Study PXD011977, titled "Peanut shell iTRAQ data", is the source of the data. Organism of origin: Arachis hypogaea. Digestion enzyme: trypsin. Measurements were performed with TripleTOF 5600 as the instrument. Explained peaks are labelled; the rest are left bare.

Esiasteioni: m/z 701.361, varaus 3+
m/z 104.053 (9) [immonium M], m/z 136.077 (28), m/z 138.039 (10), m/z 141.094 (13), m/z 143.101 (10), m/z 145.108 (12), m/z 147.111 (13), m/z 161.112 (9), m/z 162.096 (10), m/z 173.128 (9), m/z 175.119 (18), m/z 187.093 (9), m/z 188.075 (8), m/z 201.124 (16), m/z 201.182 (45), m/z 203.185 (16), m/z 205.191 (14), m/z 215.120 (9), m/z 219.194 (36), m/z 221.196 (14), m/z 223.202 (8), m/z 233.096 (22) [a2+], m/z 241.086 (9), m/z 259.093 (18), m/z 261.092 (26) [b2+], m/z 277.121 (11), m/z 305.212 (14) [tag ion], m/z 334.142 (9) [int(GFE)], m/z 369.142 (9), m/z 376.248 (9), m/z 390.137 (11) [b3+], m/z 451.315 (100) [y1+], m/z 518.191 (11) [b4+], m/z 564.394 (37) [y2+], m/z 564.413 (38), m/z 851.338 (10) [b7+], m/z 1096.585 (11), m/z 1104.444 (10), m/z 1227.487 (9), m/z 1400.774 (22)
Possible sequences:
1) MEEQGFESTTVADILK[iTRAQ8plex] - 85%
Molecular formula: C84[13C]7H148N21[15N]O32S
Monoisotopic mass: 2101.0556 Da
Bonds covered: 6 of 15
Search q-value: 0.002